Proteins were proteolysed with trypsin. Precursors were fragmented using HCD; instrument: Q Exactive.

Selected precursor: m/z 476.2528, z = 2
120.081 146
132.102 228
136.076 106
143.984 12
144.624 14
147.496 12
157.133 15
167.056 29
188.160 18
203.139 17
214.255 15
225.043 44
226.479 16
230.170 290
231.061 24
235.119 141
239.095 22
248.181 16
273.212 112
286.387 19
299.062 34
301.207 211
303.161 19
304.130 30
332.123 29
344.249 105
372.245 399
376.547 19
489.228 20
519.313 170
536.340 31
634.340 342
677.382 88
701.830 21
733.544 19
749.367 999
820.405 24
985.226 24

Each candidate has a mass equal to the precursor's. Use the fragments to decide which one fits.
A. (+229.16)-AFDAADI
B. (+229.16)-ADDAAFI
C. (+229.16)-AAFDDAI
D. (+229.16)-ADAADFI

Choice C ((+229.16)-AAFDDAI). For the b and y ions, the match counts are 4 for A, 3 for B, 8 for C and 3 for D.

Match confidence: near certain
Fragment assignments:
| m/z | ion |
|---|---|
| 132.102 | y1 |
| 203.139 | y2 |
| 301.207 | b1 |
| 372.245 | b2 |
| 519.313 | b3 |
| 634.340 | b4 |
| 749.367 | b5 |
| 820.405 | b6 |
| 273.212 | a1 |
| 344.249 | a2 |
| 231.061 | int(DD) |
| 120.081 | imm. F |
| 230.170 | whole tag |